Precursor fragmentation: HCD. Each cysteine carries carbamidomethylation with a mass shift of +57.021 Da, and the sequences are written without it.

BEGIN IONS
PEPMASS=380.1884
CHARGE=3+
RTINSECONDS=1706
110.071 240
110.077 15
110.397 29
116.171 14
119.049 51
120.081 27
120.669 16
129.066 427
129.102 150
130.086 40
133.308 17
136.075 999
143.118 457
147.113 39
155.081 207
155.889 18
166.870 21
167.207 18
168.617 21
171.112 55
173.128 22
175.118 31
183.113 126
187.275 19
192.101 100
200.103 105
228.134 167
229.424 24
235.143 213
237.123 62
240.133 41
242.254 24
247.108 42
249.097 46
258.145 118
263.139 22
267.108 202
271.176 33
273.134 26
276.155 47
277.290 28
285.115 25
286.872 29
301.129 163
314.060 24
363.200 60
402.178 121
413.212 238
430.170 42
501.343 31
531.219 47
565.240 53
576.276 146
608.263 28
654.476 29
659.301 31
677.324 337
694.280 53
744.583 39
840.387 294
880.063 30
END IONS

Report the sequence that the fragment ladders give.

The neutral mass calculated from the precursor m/z 380.1884 and charge 3+ is 1137.543 Da.

Starting from water plus a proton (19.018), the y series reads from the C-terminus:
y1 147.113: +128.095 = K
y2 276.155: +129.042 = E
y3 413.212: +137.057 = H
y4 576.276: +163.064 = Y
y5 677.324: +101.048 = T
y6 840.387: +163.063 = Y
The last y ion falls 298.16 short of MH+, which corresponds to a gap of unknown composition

b series, reading in from the N-terminus, initial value a proton (1.007):
b(n) 129.066: +128.059 = maybe Q, or A + G; order not shown
b(n) 200.103: +71.037 = A

b 200.103 plus y 840.387 differs from the neutral mass plus two protons by 99.07 = V

Sequence with mass gaps: [gap 128.059]AVYTYHEK.

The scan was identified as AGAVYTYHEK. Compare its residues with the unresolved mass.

Gap 128.059 -> AG (128.059)
Calculated mass 1137.545 Da; observed 1137.543 Da.

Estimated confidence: 99%
Labelled peaks:
- 110.071: imm. H
- 129.066: b_2
- 129.102: y_1-H2O
- 130.086: y_1-NH3
- 136.075: imm. Y
- 143.118: internal-AV-CO
- 147.113: y_1
- 171.112: internal-AV
- 200.103: b_3
- 228.134: internal-GAV
- 235.143: internal-VY-CO
- 249.097: internal-HE-H2O
- 258.145: y_2-H2O
- 263.139: internal-VY
- 267.108: internal-HE
- 273.134: internal-YH-CO
- 276.155: y_2
- 301.129: internal-YH
- 402.178: internal-TYH
- 413.212: y_3
- 430.170: internal-YHE
- 531.219: internal-TYHE
- 565.240: internal-YTYH
- 576.276: y_4
- 677.324: y_5
- 840.387: y_6